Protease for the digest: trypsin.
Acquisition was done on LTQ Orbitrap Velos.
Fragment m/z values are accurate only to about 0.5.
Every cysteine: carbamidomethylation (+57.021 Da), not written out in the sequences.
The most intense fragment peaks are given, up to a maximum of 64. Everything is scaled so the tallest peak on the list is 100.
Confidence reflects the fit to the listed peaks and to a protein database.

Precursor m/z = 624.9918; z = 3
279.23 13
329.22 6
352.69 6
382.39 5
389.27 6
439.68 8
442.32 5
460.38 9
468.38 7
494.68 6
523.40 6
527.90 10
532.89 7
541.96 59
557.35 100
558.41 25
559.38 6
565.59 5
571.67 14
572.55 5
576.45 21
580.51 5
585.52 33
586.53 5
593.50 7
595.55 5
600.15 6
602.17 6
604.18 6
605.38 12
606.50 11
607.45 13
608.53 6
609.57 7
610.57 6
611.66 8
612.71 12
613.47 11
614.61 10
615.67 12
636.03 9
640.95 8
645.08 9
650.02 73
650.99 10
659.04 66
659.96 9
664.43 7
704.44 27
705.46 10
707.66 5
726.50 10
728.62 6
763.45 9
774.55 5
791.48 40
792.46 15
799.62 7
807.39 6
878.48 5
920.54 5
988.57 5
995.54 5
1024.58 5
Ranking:
- YHHLLVDGFSFPAITR (0.99)
Calculated monoisotopic mass: 1871.9683 Da
Precursor error: -7.8 ppm
Explained intensity: 66%
Backbone bonds with an ion: 10 of 15
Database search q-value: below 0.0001
Order not shown by the fragments: Y1-L5, T15-R16
Marked peaks: 279.23 -> y5++ | 382.39 -> b6++ | 389.27 -> y3 | 439.68 -> b7++ or b11+++ | 442.32 -> y4-H2O | 460.38 -> y4 | 468.38 -> b8++ | 541.96 -> b9++ | 557.35 -> y5 | 558.41 -> y5 M+1 | 576.45 -> b10-H2O++ | 585.52 -> b10++ | 605.38 -> y11++ | 650.02 -> b11-H2O++ | 659.04 -> b11++ | 664.43 -> b5 | 704.44 -> y6 | 705.46 -> y6 M+1 | 707.66 -> b12++ | 763.45 -> b6 | 791.48 -> y7 | 792.46 -> y7 M+1 | 799.62 -> b14++ | 878.48 -> b7 | 995.54 -> y9